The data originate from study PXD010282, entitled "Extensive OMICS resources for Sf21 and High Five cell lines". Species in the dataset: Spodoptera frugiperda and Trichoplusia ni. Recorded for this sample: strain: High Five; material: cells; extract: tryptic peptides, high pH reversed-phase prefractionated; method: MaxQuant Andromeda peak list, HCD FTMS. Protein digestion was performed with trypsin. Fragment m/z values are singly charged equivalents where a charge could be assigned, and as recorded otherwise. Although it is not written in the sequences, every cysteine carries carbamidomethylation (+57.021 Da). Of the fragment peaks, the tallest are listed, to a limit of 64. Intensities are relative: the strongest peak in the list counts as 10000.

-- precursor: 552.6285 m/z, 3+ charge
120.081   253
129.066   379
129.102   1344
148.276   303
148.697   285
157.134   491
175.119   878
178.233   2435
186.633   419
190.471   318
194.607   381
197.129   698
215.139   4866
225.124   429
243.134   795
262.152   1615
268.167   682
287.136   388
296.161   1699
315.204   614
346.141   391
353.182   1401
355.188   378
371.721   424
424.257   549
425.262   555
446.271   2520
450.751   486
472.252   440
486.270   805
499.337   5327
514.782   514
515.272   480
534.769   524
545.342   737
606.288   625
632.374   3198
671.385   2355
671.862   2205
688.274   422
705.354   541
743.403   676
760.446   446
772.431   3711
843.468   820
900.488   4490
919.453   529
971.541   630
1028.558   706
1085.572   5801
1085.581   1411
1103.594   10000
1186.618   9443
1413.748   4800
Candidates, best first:
#1 ELAGVTGGAGATGDPVKR (99%)
Elemental formula: C69H118N22O25
Theoretical neutral mass: 1654.8638 Da
Precursor mass error: -0.1 ppm
Share of listed intensity explained: 62%
Bonds covered: 12 of 17
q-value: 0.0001
Protein match: Neuropathy target esterase sws (LOC113494571, A0A7E5VKN2)
Residues: 62-79
Taxon: Trichoplusia ni
Measured neutral mass: 1654.864 Da
Ions assigned:
- int. AG, 129.066
- y1, 175.119
- int. PV, 197.129
- a2, 215.139
- b2-H2O, 225.124
- b2, 243.134
- int. TGGA, 287.136
- b3-H2O, 296.161
- b4-H2O, 353.182
- y9^2, 450.751
- y10^2, 486.270
- y4, 499.337
- y11^2, 514.782
- y12-NH3^2, 534.769
- y6, 671.385
- y15^2, 671.862
- y7, 772.431
- y8, 843.468
- y9, 900.488
- y10, 971.541
- y11, 1028.558
- y12, 1085.572
- y13, 1186.618
- y16, 1413.748